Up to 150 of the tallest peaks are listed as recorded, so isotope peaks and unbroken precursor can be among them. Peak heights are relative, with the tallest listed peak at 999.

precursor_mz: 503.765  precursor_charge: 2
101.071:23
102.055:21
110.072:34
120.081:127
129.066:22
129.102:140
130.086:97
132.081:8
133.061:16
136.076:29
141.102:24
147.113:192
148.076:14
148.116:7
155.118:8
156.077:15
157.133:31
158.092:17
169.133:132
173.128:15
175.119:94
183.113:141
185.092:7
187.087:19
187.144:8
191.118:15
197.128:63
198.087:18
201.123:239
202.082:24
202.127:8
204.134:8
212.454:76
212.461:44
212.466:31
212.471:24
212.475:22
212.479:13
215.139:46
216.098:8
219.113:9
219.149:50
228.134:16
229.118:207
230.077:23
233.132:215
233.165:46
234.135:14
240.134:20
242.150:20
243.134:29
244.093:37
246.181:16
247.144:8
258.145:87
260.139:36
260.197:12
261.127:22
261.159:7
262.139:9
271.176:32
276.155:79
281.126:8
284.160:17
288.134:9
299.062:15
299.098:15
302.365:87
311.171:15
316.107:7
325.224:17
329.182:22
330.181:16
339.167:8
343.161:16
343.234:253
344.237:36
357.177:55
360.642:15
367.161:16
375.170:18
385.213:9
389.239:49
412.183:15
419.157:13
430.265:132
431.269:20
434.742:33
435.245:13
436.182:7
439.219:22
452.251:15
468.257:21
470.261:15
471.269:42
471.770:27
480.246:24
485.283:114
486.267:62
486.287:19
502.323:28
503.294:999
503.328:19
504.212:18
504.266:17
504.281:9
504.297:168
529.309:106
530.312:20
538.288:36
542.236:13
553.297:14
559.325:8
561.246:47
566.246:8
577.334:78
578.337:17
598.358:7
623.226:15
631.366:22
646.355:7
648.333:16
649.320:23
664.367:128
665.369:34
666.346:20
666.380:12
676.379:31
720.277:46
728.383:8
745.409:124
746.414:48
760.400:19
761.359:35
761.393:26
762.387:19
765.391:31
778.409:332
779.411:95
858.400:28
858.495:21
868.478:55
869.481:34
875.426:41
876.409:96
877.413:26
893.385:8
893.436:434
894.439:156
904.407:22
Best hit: IDNSFSPVK - 0.99
Mods: none
Chemical formula: C45H71N11O15
Explained intensity: 42%
Protein: DNA-directed RNA polymerase subunit alpha (rpoA, Q5ZYL8)
Residues: 175-183
Observed mass: 1005.515 Da
Residues whose order the peaks leave open: none
Assignments:
120.08 → immonium F
129.10 → y1-H2O
130.09 → y1-NH3
147.11 → y1
148.12 → y1 iso1
169.13 → int PV-CO
185.09 → int SP
197.13 → int PV
201.12 → a2
202.08 → int NS
202.13 → a2 iso1
229.12 → b2
230.08 → int DN
246.18 → y2
284.16 → int SPV
325.22 → y3-H2O
343.16 → b3
343.23 → y3
344.24 → y3 iso1
412.18 → b4-H2O
430.27 → y4
431.27 → y4 iso1
436.18 → int NSFS
559.33 → y5-H2O
577.33 → y5
578.34 → y5 iso1
646.36 → y6-H2O
664.37 → y6
665.37 → y6 iso1
760.40 → y7-H2O
778.41 → y7
779.41 → y7 iso1
875.43 → y8-H2O
876.41 → y8-NH3
877.41 → y8-NH3 iso1
893.44 → y8
894.44 → y8 iso1

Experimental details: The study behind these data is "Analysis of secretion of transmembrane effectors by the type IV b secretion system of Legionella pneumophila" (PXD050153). Taxonomy: Legionella pneumophila. The sample was digested using trypsin. Instrument: Q Exactive, HCD.